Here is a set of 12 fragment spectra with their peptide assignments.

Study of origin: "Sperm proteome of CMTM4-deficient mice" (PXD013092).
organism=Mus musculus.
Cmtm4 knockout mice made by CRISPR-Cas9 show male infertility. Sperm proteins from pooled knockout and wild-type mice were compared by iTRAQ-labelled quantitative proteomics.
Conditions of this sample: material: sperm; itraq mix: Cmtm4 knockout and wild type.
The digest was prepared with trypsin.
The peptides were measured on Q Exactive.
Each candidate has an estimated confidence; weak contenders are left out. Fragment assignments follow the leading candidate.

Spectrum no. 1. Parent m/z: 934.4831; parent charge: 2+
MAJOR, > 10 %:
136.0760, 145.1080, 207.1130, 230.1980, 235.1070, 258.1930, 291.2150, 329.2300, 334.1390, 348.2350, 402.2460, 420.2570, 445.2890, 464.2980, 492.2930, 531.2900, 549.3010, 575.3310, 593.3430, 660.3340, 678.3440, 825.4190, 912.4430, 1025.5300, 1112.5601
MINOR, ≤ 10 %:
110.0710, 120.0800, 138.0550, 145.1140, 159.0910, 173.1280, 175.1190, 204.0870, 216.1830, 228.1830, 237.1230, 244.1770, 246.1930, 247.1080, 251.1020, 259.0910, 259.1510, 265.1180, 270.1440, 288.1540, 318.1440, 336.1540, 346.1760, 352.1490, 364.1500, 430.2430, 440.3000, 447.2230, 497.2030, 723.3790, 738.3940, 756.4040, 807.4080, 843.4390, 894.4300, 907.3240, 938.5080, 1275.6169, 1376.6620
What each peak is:
291.2150	y1 +K(itraq4)
420.2570	y2 +E
549.3010	y3 +E
678.3440	y4 +E
825.4190	y5 +F
912.4430	y6 +S
1025.5300	y7 +I
1112.5601	y8 +S
1275.6169	y9 +Y
1376.6620	y10 +T
258.1930	b1 +(itraq4)-I
329.2300	b2 +A
492.2930	b3 +Y
593.3430	b4 +T
756.4040	b5 +Y
843.4390	b6 +S
402.2460	y2-H2O
531.2900	y3-H2O
660.3340	y4-H2O
807.4080	y5-H2O
894.4300	y6-H2O
575.3310	b4-H2O
738.3940	b5-H2O
938.5080	b7-H2O
230.1980	a1
464.2980	a3
207.1130	internal AY-CO
235.1070	internal AY
237.1230	internal YT-CO
247.1080	internal YT-H2O
251.1020	internal YS
259.0910	internal EE
265.1180	internal YT
270.1440	internal SIS-H2O
288.1540	internal SIS
318.1440	internal AYT-H2O
334.1390	internal TYS-H2O
336.1540	internal AYT
352.1490	internal TYS
364.1500	internal SFE
120.0800	F immonium
136.0760	Y immonium
145.1080	tag ion
Possible sequences:
#1 (itraq4)-IAYTYSISFEEEK(itraq4) (99%)

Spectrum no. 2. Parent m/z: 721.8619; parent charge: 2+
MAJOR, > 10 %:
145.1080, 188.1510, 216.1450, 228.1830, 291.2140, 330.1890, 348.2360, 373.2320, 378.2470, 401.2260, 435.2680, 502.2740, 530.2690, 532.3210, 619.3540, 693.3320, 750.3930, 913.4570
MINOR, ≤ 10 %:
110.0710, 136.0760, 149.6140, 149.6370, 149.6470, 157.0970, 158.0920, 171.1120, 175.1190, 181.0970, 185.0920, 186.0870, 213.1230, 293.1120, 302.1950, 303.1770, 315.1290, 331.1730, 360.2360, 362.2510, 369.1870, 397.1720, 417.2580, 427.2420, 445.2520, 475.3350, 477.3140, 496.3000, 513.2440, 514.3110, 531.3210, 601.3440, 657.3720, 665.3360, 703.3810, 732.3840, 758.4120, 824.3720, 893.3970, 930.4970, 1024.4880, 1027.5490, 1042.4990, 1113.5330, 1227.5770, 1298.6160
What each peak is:
291.2140	y1 +K(itraq4)
348.2360	y2 +G
435.2680	y3 +S
532.3210	y4 +P
619.3540	y5 +S
750.3930	y6 +M
913.4570	y7 +Y
1042.4990	y8 +E
1113.5330	y9 +A
1227.5770	y10 +N
216.1450	b1 +(itraq4)-A
330.1890	b2 +N
401.2260	b3 +A
530.2690	b4 +E
693.3320	b5 +Y
824.3720	b6 +M
417.2580	y3-H2O
514.3110	y4-H2O
601.3440	y5-H2O
732.3840	y6-H2O
1024.4880	y8-H2O
513.2440	b4-NH3
893.3970	b7-H2O
188.1510	a1
302.1950	a2
373.2320	a3
502.2740	a4
665.3360	a5
157.0970	internal SP-CO
158.0920	internal NA-CO
185.0920	internal SP
186.0870	internal NA
293.1120	internal EY
315.1290	internal NAE
136.0760	Y immonium
145.1080	tag ion
Possible sequences:
#1 (itraq4)-ANAEYMSPSGK(itraq4) (99%)

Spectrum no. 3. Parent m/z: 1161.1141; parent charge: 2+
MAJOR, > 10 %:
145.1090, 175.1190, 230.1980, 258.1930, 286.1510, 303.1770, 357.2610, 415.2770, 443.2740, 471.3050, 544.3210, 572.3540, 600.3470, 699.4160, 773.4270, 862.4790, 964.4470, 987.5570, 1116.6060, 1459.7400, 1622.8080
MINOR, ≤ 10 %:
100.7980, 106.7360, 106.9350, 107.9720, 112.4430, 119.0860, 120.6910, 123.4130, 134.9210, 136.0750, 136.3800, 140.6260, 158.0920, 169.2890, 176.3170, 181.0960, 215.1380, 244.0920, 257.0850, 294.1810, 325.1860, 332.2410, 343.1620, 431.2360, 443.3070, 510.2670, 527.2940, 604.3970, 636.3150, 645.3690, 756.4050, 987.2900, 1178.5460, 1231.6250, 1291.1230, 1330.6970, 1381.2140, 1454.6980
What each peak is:
175.1190	y1 +R
303.1770	y2 +Q
431.2360	y3 +Q
544.3210	y4 +L
645.3690	y5 +T
773.4270	y6 +Q
987.5570	y8 +TI
1116.6060	y9 +E
1231.6250	y10 +D
1330.6970	y11 +V
1459.7400	y12 +E
1622.8080	y13 +Y
258.1930	b1 +(itraq4)-L
357.2610	b2 +V
471.3050	b3 +N
600.3470	b4 +E
699.4160	b5 +V
862.4790	b6 +Y
158.0920	y1-NH3
286.1510	y2-NH3
527.2940	y4-NH3
756.4050	y6-NH3
230.1980	a1
443.3070	a3
572.3540	a4
215.1380	internal TI
244.0920	internal NE
343.1620	internal VNE
136.0750	Y immonium
145.1090	tag ion
Possible sequences:
#1 (itraq4)-LVNEVYEVDETIQTLQQR (99%)

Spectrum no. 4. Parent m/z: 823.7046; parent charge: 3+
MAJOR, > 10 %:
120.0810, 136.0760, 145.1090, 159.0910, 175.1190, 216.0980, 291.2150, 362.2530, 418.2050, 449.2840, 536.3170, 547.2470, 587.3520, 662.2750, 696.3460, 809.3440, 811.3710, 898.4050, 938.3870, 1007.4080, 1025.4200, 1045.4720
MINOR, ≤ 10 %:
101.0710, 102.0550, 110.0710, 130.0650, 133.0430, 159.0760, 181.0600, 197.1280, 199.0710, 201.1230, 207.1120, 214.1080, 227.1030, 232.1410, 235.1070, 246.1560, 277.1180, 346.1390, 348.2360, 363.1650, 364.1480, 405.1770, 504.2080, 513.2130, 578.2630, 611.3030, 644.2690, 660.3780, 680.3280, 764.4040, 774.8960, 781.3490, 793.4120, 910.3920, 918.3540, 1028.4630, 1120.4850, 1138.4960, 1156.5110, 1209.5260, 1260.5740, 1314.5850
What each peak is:
291.2150	y1 +K(itraq4)
362.2530	y2 +A
449.2840	y3 +S
536.3170	y4 +S
696.3460	y5 +C(cam)
811.3710	y6 +D
898.4050	y7 +S
1045.4720	y8 +F
1260.5740	y10 +SQ
232.1410	b1 +(itraq4)-S
418.2050	b3 +GE
547.2470	b4 +E
662.2750	b5 +D
809.3440	b6 +F
938.3870	b7 +E
1025.4200	b8 +S
1138.4960	b9 +L
1156.5110	y9-NH3
578.2630	y9-H2O++
1314.5850	y11-NH3
644.2690	b5-H2O
1007.4080	b8-H2O
1120.4850	b9-H2O
781.3490	a6
910.3920	a7
159.0760	internal AS
201.1230	internal SL
207.1120	internal FS-CO
216.0980	internal SQ
235.1070	internal FS
277.1180	internal FE
346.1390	internal FES-H2O
363.1650	internal SQF
364.1480	internal FES
101.0710	Q immonium
102.0550	E immonium
120.0810	F immonium
133.0430	C(cam) immonium
145.1090	tag ion
Possible sequences:
#1 (itraq4)-SGEEDFESLASQFSDC(cam)SSAK(itraq4) (99%)

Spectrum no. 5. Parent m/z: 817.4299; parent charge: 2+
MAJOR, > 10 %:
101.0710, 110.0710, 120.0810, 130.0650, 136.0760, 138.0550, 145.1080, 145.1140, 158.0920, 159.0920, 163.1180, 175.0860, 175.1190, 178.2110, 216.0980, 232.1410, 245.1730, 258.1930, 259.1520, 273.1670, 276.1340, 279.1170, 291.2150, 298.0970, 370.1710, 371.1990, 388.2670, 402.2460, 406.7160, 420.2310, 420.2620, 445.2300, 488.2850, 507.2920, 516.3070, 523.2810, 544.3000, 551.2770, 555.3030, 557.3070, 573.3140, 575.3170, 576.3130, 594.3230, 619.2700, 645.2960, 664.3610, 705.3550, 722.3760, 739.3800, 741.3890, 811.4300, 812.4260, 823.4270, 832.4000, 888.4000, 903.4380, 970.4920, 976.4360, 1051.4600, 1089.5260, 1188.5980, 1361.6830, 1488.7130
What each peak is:
291.2150	y1 +K(itraq4)
420.2620	y2 +E
507.2920	y3 +S
594.3230	y4 +S
722.3760	y5 +Q
823.4270	y6 +T
970.4920	y7 +F
1361.6830	y10 +FMI
273.1670	b1 +(itraq4)-Q
420.2310	b2 +F
551.2770	b3 +M
664.3610	b4 +I
811.4300	b5 +F
402.2460	y2-H2O
576.3130	y4-H2O
705.3550	y5-NH3
245.1730	a1
523.2810	a3
101.0710	Q immonium
120.0810	F immonium
145.1080	tag ion
Possible sequences:
#1 (itraq4)-QFMIFTQSSEK(itraq4) (99%)

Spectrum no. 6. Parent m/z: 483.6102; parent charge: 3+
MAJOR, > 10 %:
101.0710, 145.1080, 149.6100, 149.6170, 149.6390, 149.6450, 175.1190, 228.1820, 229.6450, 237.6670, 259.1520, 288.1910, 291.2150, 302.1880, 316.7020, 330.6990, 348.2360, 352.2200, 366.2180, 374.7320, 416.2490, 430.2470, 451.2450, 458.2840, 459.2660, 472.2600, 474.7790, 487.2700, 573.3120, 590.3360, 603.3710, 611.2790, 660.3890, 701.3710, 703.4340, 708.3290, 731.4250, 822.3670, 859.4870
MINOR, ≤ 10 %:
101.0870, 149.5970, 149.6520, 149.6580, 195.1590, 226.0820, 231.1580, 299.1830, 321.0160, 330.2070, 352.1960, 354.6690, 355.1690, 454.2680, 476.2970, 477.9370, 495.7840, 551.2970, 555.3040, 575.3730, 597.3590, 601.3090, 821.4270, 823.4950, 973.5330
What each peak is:
291.2150	y1 +K(itraq4)
348.2360	y2 +G
476.2970	y3 +Q
590.3360	y4 +N
237.6670	b2++ +(itraq4)-K(itraq4)G
603.3710	b3 +E
302.1880	b3++
660.3890	b4 +G
330.6990	b4++
731.4250	b5 +A
366.2180	b5++
859.4870	b6 +Q
430.2470	b6++
973.5330	b7 +N
487.2700	b7++
551.2970	b8++ +Q
458.2840	y3-H2O
459.2660	y3-NH3
573.3120	y4-NH3
701.3710	y5-NH3
575.3730	a3
703.4340	a5
477.9370	p-NH3+++
101.0710	Q immonium
145.1080	tag ion
Possible sequences:
#1 (itraq4)-K(itraq4)GEGAQNQGK(itraq4) (99%)

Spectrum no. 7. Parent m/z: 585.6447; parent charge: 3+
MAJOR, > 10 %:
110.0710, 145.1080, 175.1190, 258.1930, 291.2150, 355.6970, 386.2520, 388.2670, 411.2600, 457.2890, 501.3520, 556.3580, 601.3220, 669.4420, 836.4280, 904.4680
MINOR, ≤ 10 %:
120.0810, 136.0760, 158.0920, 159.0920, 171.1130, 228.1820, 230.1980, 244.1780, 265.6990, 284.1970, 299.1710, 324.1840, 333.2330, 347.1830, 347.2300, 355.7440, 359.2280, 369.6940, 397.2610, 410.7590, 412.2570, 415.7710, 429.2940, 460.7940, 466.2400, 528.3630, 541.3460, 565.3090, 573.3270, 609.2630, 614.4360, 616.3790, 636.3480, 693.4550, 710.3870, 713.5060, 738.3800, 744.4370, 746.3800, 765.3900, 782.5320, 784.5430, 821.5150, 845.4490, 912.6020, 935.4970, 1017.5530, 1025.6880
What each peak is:
175.1190	y1 +R
616.3790	y5
744.4370	y7 +GA
904.4680	y8 +C(cam)
1017.5530	y9 +L
244.1780	b1 +(itraq4)-V
601.3220	b4 +WGN
738.3800	b5 +H
369.6940	b5++
158.0920	y1-NH3
573.3270	a4
710.3870	a5
110.0710	H immonium
159.0920	W immonium
145.1080	tag ion
Possible sequences:
#1 (itraq4)-VWGNHLC(cam)GATLLNR (99%)

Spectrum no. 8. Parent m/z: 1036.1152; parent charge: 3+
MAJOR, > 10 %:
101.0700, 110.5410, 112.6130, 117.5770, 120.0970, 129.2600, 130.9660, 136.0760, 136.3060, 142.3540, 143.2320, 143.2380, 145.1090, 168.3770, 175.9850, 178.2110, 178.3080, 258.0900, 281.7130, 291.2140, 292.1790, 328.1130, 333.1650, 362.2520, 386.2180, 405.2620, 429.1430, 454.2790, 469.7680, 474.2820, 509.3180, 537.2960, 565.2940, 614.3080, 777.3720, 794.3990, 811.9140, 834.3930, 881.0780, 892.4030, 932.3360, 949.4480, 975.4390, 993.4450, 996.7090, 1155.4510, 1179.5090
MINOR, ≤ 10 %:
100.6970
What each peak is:
291.2140	y1 +K(itraq4)
454.2790	y2 +Y
614.3080	y3 +C(cam)
834.3930	y5 +GY
1179.5090	y8 +SEE
292.1790	b1 +(itraq4)-F
405.2620	b2 +I
565.2940	b3 +C(cam)
777.3720	b5 +PD
892.4030	b6 +D
993.4450	b7 +T
975.4390	b7-H2O
537.2960	a3
258.0900	internal C(cam)P
328.1130	internal PDD
101.0700	Q immonium
136.0760	Y immonium
145.1090	tag ion
Possible sequences:
#1 (itraq4)-FIC(cam)PDDTYLQDGTPC(cam)SEEGYC(cam)YK(itraq4) (99%)

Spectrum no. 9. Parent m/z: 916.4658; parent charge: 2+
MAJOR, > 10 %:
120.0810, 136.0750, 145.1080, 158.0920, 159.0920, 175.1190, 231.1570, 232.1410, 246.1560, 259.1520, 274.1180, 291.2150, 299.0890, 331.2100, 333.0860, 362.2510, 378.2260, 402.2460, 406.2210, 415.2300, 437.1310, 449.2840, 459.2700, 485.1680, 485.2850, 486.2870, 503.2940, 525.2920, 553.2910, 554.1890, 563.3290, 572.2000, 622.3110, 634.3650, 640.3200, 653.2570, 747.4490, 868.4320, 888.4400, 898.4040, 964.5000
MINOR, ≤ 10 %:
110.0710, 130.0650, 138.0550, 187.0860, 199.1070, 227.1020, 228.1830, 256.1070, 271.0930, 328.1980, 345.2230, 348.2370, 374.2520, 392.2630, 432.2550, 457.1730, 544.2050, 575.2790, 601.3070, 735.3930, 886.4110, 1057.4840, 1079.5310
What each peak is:
291.2150	y1 +K(itraq4)
362.2510	y2 +A
449.2840	y3 +S
563.3290	y4 +N
634.3650	y5 +A
747.4490	y6 +L
964.5000	y8 +GC(cam)
1079.5310	y9 +D
259.1520	b1 +(itraq4)-N
406.2210	b2 +F
553.2910	b3 +F
640.3200	b4 +S
868.4320	b6 +LD
345.2230	y2-NH3
432.2550	y3-NH3
622.3110	b4-H2O
735.3930	b5-H2O
231.1570	a1
378.2260	a2
525.2920	a3
333.0860	internal DGC(cam)
120.0810	F immonium
145.1080	tag ion
Possible sequences:
#1 (itraq4)-NFFSLDGC(cam)LANSAK(itraq4) (99%)

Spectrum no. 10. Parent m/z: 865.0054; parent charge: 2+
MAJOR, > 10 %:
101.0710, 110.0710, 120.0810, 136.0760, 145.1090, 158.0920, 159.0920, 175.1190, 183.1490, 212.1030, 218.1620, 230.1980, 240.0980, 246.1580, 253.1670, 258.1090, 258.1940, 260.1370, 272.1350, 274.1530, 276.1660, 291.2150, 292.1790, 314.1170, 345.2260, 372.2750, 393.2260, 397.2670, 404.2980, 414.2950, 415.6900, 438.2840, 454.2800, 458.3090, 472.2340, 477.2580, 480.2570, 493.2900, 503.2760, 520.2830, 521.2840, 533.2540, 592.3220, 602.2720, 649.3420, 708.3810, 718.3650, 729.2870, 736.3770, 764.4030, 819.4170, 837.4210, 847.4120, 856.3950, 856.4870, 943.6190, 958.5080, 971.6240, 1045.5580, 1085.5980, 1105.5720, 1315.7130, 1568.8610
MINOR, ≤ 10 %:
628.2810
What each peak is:
175.1190	y1 +R
958.5080	y8
1105.5720	y9 +F
1315.7130	y11 +PL
258.1940	b1 +(itraq4)-L
414.2950	b2 +R
971.6240	b7
158.0920	y1-NH3
272.1350	y2-NH3
628.2810	y5-NH3
397.2670	b2-NH3
230.1980	a1
943.6190	a7
856.4870	p-NH3++
101.0710	Q immonium
120.0810	F immonium
145.1090	tag ion
Possible sequences:
#1 (itraq4)-LRPLFSLLNQNNR (99%)

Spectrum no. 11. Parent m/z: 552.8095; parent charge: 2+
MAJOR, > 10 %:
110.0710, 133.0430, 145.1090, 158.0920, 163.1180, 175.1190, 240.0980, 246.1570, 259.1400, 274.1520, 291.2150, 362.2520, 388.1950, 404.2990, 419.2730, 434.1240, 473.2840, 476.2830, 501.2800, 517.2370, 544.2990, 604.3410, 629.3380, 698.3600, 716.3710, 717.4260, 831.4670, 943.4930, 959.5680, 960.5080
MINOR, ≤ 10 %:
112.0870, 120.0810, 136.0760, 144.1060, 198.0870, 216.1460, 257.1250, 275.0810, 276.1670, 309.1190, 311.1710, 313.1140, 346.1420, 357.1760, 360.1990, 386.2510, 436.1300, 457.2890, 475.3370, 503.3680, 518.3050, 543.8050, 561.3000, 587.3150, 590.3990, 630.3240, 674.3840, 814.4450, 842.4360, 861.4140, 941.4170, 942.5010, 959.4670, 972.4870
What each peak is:
175.1190	y1 +R
276.1670	y2 +T
476.2830	y4 +SI
604.3410	y5 +Q
717.4260	y6 +L
831.4670	y7 +N
274.1520	b1 +(itraq4)-E
388.1950	b2 +N
501.2800	b3 +L
629.3380	b4 +Q
716.3710	b5 +S
158.0920	y1-NH3
259.1400	y2-NH3
587.3150	y5-NH3
814.4450	y7-NH3
698.3600	b5-H2O
246.1570	a1
360.1990	a2
473.2840	a3
543.8050	p-H2O++
544.2990	p-NH3++
112.0870	R-NH3 immonium
145.1090	tag ion
Possible sequences:
#1 (itraq4)-ENLQSITR (99%)

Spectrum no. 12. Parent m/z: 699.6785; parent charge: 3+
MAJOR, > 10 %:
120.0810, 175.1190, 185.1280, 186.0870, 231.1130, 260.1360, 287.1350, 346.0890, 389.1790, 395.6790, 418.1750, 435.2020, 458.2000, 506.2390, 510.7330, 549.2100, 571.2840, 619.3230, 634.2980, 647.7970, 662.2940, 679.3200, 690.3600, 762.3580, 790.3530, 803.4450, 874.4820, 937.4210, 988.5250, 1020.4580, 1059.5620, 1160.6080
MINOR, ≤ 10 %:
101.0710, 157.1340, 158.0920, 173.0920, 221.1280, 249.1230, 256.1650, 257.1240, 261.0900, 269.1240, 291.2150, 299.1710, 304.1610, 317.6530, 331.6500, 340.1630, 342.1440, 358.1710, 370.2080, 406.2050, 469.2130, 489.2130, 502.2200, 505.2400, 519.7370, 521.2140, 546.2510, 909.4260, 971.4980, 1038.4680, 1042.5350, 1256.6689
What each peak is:
175.1190	y1 +R
304.1610	y2 +E
435.2020	y3 +M
506.2390	y4 +A
619.3230	y5 +L
690.3600	y6 +A
803.4450	y7 +L
874.4820	y8 +A
988.5250	y9 +N
1059.5620	y10 +A
1160.6080	y11 +T
260.1360	b1 +(itraq4)-D
389.1790	b2 +E
549.2100	b3 +C(cam)
662.2940	b4 +L
790.3530	b5 +Q
937.4210	b6 +F
1038.4680	b7 +T
158.0920	y1-NH3
287.1350	y2-NH3
418.1750	y3-NH3
489.2130	y4-NH3
971.4980	y9-NH3
1042.5350	y10-NH3
1020.4580	b7-H2O
521.2140	a3
634.2980	a4
762.3580	a5
909.4260	a6
157.1340	internal AL-CO
173.0920	internal TA
185.1280	internal AL
186.0870	internal AN
221.1280	internal FT-CO
231.1130	internal FT-H2O
249.1230	internal FT
256.1650	internal ALA
257.1240	internal ANA
261.0900	internal ME
299.1710	internal NAL
358.1710	internal TANA
370.2080	internal ANAL
101.0710	Q immonium
120.0810	F immonium
Possible sequences:
#1 (itraq4)-DEC(cam)LQFTANALALAMER (99%)